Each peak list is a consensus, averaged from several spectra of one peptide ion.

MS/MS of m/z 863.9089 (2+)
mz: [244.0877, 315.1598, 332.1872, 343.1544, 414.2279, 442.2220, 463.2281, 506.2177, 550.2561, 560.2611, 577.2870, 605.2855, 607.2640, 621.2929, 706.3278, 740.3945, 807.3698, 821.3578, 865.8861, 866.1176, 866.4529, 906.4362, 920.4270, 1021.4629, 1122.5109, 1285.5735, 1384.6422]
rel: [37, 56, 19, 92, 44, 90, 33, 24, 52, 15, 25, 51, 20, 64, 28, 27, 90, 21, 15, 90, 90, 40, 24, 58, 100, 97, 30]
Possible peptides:
* GADVVYTDVWASMGQK (99%)
Mods: none | Molecular formula: C76H115N19O25S | Calculated monoisotopic mass: 1725.8032 Da | Intensity explained: 79% | Backbone bonds with an ion: 11 of 15 | Residues whose order the peaks leave open: G1-D3, G14-K16
Peak assignments: 244.0877 b3, 315.1598 y3-NH3, 332.1872 y3, 343.1544 b4, 414.2279 a5, 442.2220 b5, 463.2281 y4, 550.2561 y5, 577.2870 a6, 605.2855 b6, 621.2929 y6, 706.3278 b7, 807.3698 y7, 821.3578 b8, 906.4362 y8, 920.4270 b9, 1021.4629 y9, 1122.5109 y10, 1285.5735 y11, 1384.6422 y12

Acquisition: Source organism: Zea mays. Fragmentation was carried out by CID.